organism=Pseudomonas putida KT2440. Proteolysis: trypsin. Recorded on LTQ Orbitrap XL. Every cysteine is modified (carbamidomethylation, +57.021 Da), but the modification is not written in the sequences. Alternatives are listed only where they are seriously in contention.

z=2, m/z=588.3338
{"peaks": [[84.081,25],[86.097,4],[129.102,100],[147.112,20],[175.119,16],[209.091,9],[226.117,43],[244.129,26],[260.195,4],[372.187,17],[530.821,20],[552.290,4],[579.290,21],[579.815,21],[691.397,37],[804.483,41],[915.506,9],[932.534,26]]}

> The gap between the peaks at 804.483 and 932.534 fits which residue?
The step is 128.051; glutamine (Q) has residue mass 128.059 and matches it.

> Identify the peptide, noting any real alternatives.
DKQLTSDKLK, very high

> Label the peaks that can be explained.
| m/z | ion |
|---|---|
| 147.112 | y1 +K |
| 260.195 | y2 +L |
| 691.397 | y6 |
| 804.483 | y7 +L |
| 932.534 | y8 +Q |
| 530.821 | y9++ +K |
| 244.129 | b2 +DK |
| 372.187 | b3 +Q |
| 129.102 | y1-H2O |
| 915.506 | y8-NH3 |
| 226.117 | b2-H2O |
| 579.815 | p-NH3++ |
| 84.081 | immonium K-NH3 |
| 86.097 | immonium L/I |

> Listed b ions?
b2 and b3.

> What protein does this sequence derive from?
MotA/TolQ/ExbB proton channel family protein (PP_1898, Q88LN1), residues 66 to 75.